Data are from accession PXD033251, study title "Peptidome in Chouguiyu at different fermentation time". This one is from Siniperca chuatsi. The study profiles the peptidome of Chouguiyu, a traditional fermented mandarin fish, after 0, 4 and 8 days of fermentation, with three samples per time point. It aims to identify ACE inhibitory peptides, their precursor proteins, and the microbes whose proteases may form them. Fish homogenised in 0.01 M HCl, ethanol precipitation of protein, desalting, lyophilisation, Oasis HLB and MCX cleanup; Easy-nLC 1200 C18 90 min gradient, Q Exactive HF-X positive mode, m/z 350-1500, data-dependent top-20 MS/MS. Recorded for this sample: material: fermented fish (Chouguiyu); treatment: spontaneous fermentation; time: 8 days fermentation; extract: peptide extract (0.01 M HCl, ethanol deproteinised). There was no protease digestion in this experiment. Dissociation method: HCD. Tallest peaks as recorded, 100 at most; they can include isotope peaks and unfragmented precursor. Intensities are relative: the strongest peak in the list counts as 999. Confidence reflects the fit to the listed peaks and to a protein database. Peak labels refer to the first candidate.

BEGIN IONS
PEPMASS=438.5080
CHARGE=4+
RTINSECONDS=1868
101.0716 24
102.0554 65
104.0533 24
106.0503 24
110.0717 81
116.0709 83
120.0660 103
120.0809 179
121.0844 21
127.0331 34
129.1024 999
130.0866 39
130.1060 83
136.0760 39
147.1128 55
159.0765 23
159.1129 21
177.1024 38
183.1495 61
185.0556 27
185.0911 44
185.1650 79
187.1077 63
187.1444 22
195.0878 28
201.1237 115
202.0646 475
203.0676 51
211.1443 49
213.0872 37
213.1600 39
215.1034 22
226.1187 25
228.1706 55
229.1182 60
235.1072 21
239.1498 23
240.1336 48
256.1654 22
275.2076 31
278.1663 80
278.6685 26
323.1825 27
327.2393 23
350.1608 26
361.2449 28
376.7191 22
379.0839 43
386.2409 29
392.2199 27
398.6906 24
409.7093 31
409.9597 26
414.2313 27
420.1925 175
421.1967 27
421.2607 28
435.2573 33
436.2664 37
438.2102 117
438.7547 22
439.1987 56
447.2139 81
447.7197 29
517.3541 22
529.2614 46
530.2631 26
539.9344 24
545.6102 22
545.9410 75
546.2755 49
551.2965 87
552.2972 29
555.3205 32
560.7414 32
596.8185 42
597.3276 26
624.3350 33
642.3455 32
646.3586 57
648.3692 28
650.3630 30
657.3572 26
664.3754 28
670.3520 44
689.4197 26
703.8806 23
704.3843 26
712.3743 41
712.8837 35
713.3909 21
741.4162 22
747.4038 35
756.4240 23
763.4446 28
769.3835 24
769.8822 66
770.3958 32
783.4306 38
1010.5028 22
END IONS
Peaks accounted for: y(1)-H2O = 102.0554 | imm(H) = 110.0717 | y(1) = 120.0660 | b(2)-NH3 = 211.1443 | b(2) = 228.1706 | y(5)²⁺ = 278.1663 | y(5)²⁺ M+1 = 278.6685 | b(3) = 327.2393 | y(3) = 361.2449 | y(7)²⁺ = 392.2199 | b(8)²⁺ = 435.2573 | y(5) = 555.3205 | y(12)²⁺ = 648.3692 | y(6) = 670.3520 | y(13)-H2O²⁺ = 703.8806 | y(13)-NH3²⁺ = 704.3843 | b(7) = 756.4240 | y(7) = 783.4306
Peptide candidates:
  VKVEGDKLVIDGHKIT - fairly confident, 90%
Mods: none
Elemental formula: C78H135N21O24
Error: +2.3 ppm
Explained intensity: 14%
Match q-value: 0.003
Observed mass: 1750.003 Da